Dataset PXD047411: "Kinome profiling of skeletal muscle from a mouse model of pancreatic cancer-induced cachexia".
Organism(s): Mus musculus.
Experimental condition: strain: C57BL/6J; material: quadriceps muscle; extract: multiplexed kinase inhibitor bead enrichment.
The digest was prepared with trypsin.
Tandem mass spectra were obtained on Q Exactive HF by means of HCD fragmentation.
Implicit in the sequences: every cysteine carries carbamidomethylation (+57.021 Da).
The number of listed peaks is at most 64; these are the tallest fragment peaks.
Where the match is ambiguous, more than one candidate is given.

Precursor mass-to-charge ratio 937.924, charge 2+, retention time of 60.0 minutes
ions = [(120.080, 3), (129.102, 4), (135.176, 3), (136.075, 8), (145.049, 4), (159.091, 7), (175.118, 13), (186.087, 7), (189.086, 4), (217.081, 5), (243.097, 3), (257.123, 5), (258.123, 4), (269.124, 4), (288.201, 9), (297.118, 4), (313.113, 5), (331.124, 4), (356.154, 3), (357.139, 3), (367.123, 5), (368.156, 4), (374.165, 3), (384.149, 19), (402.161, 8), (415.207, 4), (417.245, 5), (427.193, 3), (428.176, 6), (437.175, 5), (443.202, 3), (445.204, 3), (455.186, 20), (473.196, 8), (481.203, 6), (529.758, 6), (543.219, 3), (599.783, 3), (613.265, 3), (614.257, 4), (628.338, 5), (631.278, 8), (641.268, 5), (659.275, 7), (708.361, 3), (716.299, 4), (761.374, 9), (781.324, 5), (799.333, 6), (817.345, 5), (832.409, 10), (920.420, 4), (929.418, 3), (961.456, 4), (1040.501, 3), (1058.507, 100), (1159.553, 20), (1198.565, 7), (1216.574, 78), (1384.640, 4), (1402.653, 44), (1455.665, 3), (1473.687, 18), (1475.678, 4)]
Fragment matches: y1 = 175.118; y2 = 288.201; y3 = 417.245; y6 = 761.374; y7 = 832.409; y8 = 961.456; y9 = 1058.507; y9²⁺ = 529.758; y10 = 1159.553; y11 = 1216.574; y12 = 1402.653; y13 = 1473.687; b2 = 217.081; b4 = 331.124; b5 = 402.161; b6 = 473.196; b7 = 659.275; b8 = 716.299; b9 = 817.345; y9-H2O = 1040.501; y11-H2O = 1198.565; y11-H2O²⁺ = 599.783; y12-H2O = 1384.640; b4-H2O = 313.113; b5-H2O = 384.149; b6-H2O = 455.186; b7-H2O = 641.268; b9-H2O = 799.333; a2 = 189.086; a5 = 374.165; a6 = 445.204; a7 = 631.278; prec-NH3²⁺ = 929.418; internal-GGA = 186.087; internal-GGAA = 257.123; internal-AW = 258.123; W immonium = 159.091
Peptide matches: {"SEGGAAWGTPEASQEELR": "high"}
Formula: C78H119N23O31
Theoretical neutral mass: 1873.8442 Da
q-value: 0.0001
Protein: Striated muscle-specific serine/threonine-protein kinase (Speg, Q62407)
Organism: Mus musculus
Measured neutral mass: 1873.833 Da
Stretches of unproven order: S1-E2, S13-E15